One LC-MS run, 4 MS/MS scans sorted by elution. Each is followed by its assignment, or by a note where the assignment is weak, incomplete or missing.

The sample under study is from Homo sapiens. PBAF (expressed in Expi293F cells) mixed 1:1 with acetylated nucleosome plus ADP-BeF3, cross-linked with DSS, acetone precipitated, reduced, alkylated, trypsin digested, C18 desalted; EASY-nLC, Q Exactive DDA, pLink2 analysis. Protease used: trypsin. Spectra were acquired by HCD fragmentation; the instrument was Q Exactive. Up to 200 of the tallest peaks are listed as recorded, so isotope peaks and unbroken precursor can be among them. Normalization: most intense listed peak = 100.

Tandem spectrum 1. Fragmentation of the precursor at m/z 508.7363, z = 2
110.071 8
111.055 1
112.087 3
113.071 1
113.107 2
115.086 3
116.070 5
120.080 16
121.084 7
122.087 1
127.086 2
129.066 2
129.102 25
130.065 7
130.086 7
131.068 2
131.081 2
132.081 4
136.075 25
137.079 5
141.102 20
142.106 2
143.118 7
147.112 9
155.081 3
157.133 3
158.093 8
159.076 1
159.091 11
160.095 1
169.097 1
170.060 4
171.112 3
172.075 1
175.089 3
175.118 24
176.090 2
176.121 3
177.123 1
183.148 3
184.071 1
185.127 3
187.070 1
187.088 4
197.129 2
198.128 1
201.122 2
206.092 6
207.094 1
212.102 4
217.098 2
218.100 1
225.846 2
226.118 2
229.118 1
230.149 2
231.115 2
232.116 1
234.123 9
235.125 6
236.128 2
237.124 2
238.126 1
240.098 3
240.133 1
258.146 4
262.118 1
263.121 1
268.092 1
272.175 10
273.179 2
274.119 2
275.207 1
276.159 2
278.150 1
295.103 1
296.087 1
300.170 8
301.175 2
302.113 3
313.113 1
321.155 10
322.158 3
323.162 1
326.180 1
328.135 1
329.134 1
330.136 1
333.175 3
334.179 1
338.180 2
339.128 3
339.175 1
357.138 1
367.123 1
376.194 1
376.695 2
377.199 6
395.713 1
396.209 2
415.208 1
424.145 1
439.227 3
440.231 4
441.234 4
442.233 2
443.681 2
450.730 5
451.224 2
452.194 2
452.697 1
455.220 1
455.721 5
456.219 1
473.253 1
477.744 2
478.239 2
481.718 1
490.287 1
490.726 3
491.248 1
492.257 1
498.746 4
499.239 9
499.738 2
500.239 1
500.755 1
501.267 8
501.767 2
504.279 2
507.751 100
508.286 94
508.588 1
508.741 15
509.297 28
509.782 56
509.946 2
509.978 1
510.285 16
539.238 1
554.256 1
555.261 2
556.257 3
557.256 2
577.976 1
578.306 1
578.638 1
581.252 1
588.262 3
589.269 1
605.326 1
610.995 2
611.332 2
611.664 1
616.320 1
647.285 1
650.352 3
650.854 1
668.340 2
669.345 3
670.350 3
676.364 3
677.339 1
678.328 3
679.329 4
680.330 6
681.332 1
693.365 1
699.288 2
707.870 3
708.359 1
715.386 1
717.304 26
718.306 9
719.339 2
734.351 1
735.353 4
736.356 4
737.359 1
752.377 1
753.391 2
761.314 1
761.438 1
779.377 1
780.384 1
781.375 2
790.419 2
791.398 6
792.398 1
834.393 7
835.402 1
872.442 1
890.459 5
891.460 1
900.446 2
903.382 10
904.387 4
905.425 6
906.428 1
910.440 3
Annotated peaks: 129.102 = y1-H2O | 130.086 = y1-NH3 | 147.112 = y1 | 159.091 = immonium W | 160.095 = immonium W isotope | 237.124 = y5-H2O++ | 258.146 = y2-H2O | 272.175 = a2 | 273.179 = a2 isotope | 300.170 = b2 | 301.175 = b2 isotope | 313.113 = internal D(-h2o)SAG | 333.175 = y3 | 334.179 = y3 isotope | 443.681 = y8-NH3++ | 452.194 = y8++ | 452.697 = y8++ isotope | 491.248 = y5 | 588.262 = y6 | 589.269 = y6 isotope | 699.288 = y7-H2O | 717.304 = y7 | 718.306 = y7 isotope | 903.382 = y8 | 904.387 = y8 isotope
Candidate: LWED(-h2o)SAGEK [0.45]; alternatively LWEDS(-h2o)AGEK [0.35]; alternatively anything else [0.20]
Same sequence; the site is what is uncertain.
Species: Homo sapiens

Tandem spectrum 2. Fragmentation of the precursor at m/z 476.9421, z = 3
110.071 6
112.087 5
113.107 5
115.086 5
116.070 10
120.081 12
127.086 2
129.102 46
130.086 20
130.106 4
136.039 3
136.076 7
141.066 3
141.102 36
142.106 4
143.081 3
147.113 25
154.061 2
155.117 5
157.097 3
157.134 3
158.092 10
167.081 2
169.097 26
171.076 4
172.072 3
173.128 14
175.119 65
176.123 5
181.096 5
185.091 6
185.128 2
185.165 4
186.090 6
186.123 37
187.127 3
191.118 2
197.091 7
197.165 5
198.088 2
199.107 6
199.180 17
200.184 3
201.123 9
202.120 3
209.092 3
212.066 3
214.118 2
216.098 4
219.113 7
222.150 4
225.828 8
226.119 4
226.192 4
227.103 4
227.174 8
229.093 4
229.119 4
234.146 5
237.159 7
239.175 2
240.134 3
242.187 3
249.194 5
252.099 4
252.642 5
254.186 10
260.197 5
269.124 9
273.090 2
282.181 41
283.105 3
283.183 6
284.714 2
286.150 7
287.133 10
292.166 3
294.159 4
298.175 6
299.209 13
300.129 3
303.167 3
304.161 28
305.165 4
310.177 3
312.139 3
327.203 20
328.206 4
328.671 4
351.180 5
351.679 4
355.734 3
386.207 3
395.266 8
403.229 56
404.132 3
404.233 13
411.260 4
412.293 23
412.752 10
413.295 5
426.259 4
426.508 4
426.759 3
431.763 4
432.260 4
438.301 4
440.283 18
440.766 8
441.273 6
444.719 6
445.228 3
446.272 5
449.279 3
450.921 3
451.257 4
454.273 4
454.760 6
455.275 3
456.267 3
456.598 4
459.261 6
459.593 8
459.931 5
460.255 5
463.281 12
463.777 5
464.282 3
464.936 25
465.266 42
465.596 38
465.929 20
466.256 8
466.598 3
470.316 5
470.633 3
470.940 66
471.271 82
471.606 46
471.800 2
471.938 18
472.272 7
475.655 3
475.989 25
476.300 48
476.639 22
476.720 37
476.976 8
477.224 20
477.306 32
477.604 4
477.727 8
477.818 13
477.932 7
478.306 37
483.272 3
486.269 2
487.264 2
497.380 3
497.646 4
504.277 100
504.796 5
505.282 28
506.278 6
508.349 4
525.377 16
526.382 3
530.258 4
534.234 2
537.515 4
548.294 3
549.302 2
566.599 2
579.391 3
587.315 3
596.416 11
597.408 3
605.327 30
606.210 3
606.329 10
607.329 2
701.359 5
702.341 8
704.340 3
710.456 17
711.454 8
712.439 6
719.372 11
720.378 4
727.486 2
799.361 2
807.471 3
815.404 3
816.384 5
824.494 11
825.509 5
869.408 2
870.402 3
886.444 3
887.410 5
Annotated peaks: 112.087 = immonium R-NH3 | 141.102 = b2-H2O++ | 157.134 = internal IA-CO | 158.092 = y1-NH3 | 173.128 = internal TV-CO | 175.119 = y1 | 176.123 = y1 isotope | 185.128 = internal IA | 186.090 = internal AN | 198.088 = internal NT-H2O | 199.180 = internal LI-CO | 200.184 = internal LI-CO isotope | 201.123 = internal TV | 202.120 = y3++ | 216.098 = internal NT | 227.174 = internal LI | 229.093 = internal NN | 229.119 = internal VE | 252.642 = y4++ | 254.186 = b4-H2O++ | 282.181 = b2-NH3 | 283.183 = b2-NH3 isotope | 286.150 = y2-H2O | 287.133 = y2-NH3 | 294.159 = y5-H2O++ | 299.209 = b2 | 300.129 = internal ANN | 303.167 = y5++ | 304.161 = y2 | 305.165 = y2 isotope | 351.180 = y6-H2O++ | 351.679 = y6-H2O++ isotope | 355.734 = b6++ | 386.207 = y3-NH3 | 395.266 = b3-NH3 | 403.229 = y3 | 404.233 = y3 isotope | 412.293 = b3 | 412.752 = b7++ | 413.295 = b3 isotope | 454.273 = b8-H2O++ | 454.760 = b8-NH3++ | 463.281 = b8++ | 470.940 = precursor-H2O+++ | 471.271 = precursor-NH3+++ | 471.606 = precursor-NH3+++ isotope | 471.938 = precursor-NH3+++ 2nd isotope | 472.272 = precursor-NH3+++ 3rd isotope | 486.269 = y4-H2O | 497.380 = a4 | 504.277 = y4 | 504.796 = b9-H2O++ | 505.282 = y4 isotope | 508.349 = b4-NH3 | 525.377 = b4 | 526.382 = b4 isotope | 579.391 = b5-NH3 | 587.315 = y5-H2O | 596.416 = b5 | 605.327 = y5 | 606.329 = y5 isotope | 607.329 = y5 2nd isotope | 701.359 = y6-H2O | 702.341 = y6-NH3 | 710.456 = b6 | 711.454 = b6 isotope | 719.372 = y6 | 720.378 = y6 isotope | 807.471 = b7-NH3 | 815.404 = y7-H2O | 816.384 = y7-NH3 | 824.494 = b7 | 886.444 = y8-H2O | 887.410 = y8-NH3
Candidate: LK(cam)LIANNTTVER [0.45]; alternatively (cam)-LKLIANNTTVER [0.30]; alternatively anything else [0.25]
Same sequence; the site is what is uncertain.

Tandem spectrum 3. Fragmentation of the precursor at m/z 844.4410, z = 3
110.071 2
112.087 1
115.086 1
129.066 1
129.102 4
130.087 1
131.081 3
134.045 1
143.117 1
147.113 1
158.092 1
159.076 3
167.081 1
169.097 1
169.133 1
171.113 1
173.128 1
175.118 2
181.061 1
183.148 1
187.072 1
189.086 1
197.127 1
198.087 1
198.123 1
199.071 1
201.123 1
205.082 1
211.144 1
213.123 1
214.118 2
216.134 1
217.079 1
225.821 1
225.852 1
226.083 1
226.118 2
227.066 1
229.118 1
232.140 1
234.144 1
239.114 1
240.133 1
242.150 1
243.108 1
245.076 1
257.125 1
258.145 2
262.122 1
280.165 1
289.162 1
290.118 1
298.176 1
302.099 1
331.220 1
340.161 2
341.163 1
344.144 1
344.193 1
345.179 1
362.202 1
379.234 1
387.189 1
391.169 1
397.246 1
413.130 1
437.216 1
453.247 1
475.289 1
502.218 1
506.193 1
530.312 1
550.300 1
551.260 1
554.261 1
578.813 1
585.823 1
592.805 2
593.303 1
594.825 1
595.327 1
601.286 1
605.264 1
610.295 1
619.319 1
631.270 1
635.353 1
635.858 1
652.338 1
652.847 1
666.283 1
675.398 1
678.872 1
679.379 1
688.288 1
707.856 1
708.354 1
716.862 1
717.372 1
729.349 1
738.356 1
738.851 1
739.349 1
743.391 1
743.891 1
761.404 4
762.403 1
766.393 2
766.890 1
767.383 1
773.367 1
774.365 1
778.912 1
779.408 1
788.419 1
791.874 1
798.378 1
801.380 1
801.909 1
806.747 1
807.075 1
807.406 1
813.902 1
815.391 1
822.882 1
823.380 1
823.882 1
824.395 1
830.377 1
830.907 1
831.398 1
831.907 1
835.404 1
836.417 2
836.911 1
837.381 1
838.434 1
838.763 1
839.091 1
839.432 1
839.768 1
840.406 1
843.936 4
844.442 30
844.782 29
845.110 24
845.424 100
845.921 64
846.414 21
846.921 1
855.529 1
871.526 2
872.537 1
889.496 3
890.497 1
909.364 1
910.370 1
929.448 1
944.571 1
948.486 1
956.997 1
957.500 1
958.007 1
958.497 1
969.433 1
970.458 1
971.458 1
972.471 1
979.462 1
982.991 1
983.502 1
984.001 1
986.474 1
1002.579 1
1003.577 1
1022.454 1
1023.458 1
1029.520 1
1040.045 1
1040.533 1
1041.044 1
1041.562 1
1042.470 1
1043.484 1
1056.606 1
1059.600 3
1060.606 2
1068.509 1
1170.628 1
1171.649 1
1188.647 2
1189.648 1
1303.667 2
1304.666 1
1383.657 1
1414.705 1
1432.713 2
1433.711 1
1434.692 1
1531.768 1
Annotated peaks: 110.071 = immonium H | 129.102 = y1-H2O | 130.087 = y1-NH3 | 147.113 = y1 | 183.148 = a2 | 211.144 = b2 | 216.134 = y2-H2O | 234.144 = y2 | 344.193 = y3-H2O | 345.179 = y3-NH3 | 362.202 = y3 | 453.247 = b4 | 475.289 = y4 | 550.300 = b5 | 601.286 = b11-H2O++ | 610.295 = b11++ | 619.319 = b6 | 675.398 = y6 | 729.349 = b13-H2O++ | 738.356 = b13++ | 738.851 = b13++ isotope | 739.349 = b13++ 2nd isotope | 806.747 = y22+++ | 807.075 = y22+++ isotope | 807.406 = y22+++ 2nd isotope | 830.907 = b15++ | 836.417 = b8-NH3 | 838.434 = precursor-H2O+++ | 838.763 = precursor-NH3+++ | 839.091 = precursor-NH3+++ isotope | 839.432 = precursor-NH3+++ 2nd isotope | 839.768 = precursor-NH3+++ 3rd isotope | 844.442 = precursor+++ | 844.782 = precursor+++ isotope | 845.110 = precursor+++ 2nd isotope | 871.526 = y8 | 872.537 = y8 isotope | 948.486 = y17-NH3++ | 956.997 = y17++ | 957.500 = y17++ isotope | 958.007 = y17++ 2nd isotope | 982.991 = y18-NH3++ | 1040.045 = y19++ | 1056.606 = y10
Candidate: IPQNPS(-h2o)PHTHQQQNAPVTVIQSK [0.35]; alternatively anything else [0.65]

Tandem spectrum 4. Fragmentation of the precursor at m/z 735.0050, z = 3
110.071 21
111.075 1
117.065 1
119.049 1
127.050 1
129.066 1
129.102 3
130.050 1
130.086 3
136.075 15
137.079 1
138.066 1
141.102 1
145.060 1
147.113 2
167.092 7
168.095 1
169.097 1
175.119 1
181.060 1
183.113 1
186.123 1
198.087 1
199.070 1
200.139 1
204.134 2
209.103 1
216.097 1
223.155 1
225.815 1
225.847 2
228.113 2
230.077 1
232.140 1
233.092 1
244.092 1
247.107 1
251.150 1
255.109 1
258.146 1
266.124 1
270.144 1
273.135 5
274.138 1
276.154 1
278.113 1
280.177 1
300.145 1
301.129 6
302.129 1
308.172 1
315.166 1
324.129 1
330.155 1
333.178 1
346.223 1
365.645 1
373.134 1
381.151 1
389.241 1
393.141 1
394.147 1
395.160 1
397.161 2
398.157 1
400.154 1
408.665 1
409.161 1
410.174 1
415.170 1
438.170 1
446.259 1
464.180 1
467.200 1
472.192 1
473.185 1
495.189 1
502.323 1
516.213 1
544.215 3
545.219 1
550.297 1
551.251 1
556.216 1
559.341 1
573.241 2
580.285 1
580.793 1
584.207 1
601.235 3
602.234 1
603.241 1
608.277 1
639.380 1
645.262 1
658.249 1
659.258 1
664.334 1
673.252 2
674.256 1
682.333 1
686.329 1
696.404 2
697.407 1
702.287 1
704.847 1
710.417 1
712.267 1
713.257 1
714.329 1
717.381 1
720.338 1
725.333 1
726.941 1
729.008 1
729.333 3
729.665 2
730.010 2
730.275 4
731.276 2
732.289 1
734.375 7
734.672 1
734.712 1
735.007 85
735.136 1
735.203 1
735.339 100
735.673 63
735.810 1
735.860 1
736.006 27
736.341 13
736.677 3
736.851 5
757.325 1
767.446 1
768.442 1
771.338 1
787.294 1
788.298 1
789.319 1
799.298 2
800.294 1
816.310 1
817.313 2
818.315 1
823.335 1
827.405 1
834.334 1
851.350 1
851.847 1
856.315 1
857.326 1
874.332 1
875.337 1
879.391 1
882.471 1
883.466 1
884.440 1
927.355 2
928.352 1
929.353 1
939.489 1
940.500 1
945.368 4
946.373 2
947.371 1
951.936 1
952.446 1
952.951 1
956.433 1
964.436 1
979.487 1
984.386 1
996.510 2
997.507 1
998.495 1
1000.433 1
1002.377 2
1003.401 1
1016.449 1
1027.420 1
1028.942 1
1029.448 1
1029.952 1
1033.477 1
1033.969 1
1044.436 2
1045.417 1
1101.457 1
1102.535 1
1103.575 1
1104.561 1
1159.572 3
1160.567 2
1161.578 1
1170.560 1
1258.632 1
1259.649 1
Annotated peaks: 110.071 = immonium H | 111.075 = immonium H isotope | 117.065 = internal GS-CO | 127.050 = internal GS-H2O | 129.102 = y1-H2O | 130.086 = y1-NH3 | 136.075 = immonium Y | 137.079 = immonium Y isotope | 145.060 = internal GS | 147.113 = y1 | 198.087 = internal SQ-H2O | 216.097 = internal SQ | 230.077 = internal ND | 244.092 = internal NE | 258.146 = y2-H2O | 266.124 = internal AH(cam) | 273.135 = a2 | 274.138 = a2 isotope | 276.154 = y2 | 278.113 = internal YN | 280.177 = internal H(cam)I-CO | 301.129 = b2 | 302.129 = b2 isotope | 308.172 = internal H(cam)I | 315.166 = internal SQV | 365.645 = b6++ | 373.134 = internal NEE | 381.151 = internal DAH(cam) | 389.241 = y3 | 393.141 = internal YND | 394.147 = internal YND isotope | 397.161 = b3-H2O | 400.154 = b7-H2O++ | 409.161 = b7++ | 415.170 = b3 | 464.180 = b8-H2O++ | 473.185 = b8++ | 502.323 = y4 | 544.215 = b4 | 545.219 = b4 isotope | 550.297 = internal H(cam)ILE | 580.285 = y9++ | 645.262 = a5 | 673.252 = b5 | 674.256 = b5 isotope | 696.404 = y5 | 697.407 = y5 isotope | 702.287 = a6 | 712.267 = b6-H2O | 713.257 = b6-NH3 | 729.008 = precursor-H2O+++ | 729.333 = precursor-NH3+++ | 729.665 = precursor-NH3+++ isotope | 730.275 = b6 | 731.276 = b6 isotope | 735.007 = precursor+++ | 735.339 = precursor+++ isotope | 735.673 = precursor+++ 2nd isotope | 736.006 = precursor+++ 3rd isotope | 767.446 = y6 | 789.319 = a7 | 799.298 = b7-H2O | 800.294 = b7-H2O isotope | 817.313 = b7 | 818.315 = b7 isotope | 851.350 = b14++ | 851.847 = b14++ isotope | 882.471 = y7 | 927.355 = b8-H2O | 928.352 = b8-H2O isotope | 929.353 = b8-H2O 2nd isotope | 945.368 = b8 | 946.373 = b8 isotope | 947.371 = b8 2nd isotope | 951.936 = y16++ | 964.436 = b16++ | 979.487 = y8-NH3 | 996.510 = y8 | 997.507 = y8 isotope | 1016.449 = a9 | 1027.420 = b9-NH3 | 1028.942 = b17++ | 1029.448 = b17++ isotope | 1029.952 = b17++ 2nd isotope | 1033.477 = y17++ | 1044.436 = b9 | 1159.572 = y9 | 1160.567 = y9 isotope | 1161.578 = y9 2nd isotope | 1258.632 = y10
Candidate: HYNEEGSQVYNDAH(cam)ILEK [0.70]; alternatively HYNEEGSQVYNDAHILE(cam)K [0.15]
Same sequence; the site is what is uncertain.
Species: Homo sapiens